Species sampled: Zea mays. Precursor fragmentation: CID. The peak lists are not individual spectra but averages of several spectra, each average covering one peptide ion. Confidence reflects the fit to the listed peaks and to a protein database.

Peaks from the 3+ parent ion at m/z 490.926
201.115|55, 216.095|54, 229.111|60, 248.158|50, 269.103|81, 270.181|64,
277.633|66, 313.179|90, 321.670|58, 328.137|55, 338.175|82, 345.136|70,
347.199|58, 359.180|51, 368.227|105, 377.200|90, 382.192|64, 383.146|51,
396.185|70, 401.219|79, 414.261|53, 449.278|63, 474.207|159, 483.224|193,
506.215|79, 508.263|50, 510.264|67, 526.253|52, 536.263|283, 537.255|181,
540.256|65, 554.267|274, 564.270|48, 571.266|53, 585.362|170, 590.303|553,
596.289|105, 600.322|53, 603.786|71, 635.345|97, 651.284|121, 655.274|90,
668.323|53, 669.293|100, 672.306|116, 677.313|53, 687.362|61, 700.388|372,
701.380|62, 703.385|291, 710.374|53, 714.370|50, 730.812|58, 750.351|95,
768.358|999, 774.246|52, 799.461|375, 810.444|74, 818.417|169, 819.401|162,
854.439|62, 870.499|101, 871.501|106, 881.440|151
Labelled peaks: [(229.111, "int DL"), (248.158, "y2"), (269.103, "int MH"), (277.633, "b5(2+)"), (345.136, "int NET"), (359.180, "y3-H2O"), (377.200, "y3"), (382.192, "b3"), (474.207, "y4-NH3"), (483.224, "b4"), (536.263, "b5-H2O"), (554.267, "b5"), (590.303, "y5"), (603.786, "b11-NH3(2+)"), (635.345, "b6-H2O"), (703.385, "y6"), (750.351, "b7-H2O"), (768.358, "b7"), (818.417, "y7"), (881.440, "b8")]
Peptide candidates:
1. LMHTAVDLVNETK [secure]
PTMs: none | Molecular formula: C63H107N17O21S | Calculated mass: 1469.7548 Da | Residues whose order the peaks leave open: L1-H3, V9-N10, T12-K13